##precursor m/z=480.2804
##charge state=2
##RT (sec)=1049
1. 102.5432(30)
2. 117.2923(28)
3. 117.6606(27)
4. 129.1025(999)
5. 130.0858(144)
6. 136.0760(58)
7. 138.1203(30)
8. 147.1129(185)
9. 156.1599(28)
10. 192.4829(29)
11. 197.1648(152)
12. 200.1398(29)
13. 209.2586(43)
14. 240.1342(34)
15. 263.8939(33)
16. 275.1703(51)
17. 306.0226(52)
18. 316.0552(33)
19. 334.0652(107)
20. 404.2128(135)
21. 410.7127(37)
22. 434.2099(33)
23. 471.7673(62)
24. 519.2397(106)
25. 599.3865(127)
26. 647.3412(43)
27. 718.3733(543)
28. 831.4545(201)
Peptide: KIAKDEGAK
Confidence: near certain, 99%
Could also be: none found
Mods: none
Molecular formula: C41H74N12O14
Calculated mass: 958.5447 Da
Backbone bonds with an ion: 7 of 8
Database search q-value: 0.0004
Observed mass: 958.546 Da
Order not shown by the fragments: G7-A8
Peak assignments:
129.1025: y1-H2O
130.0858: y1-NH3
147.1129: y1
200.1398: y2-H2O
275.1703: y3
404.2128: y4
471.7673: precursor-NH3^2
519.2397: y5
647.3412: y6
718.3733: y7
831.4545: y8

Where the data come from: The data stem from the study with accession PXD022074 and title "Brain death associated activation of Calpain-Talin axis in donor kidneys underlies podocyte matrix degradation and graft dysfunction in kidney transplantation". The specimen is from Homo sapiens. Experimental condition: run type: fraction series; material: kidney cortex biopsy, pooled; fraction: gel slice 10. Digested with trypsin. The spectra were recorded on Q Exactive HF.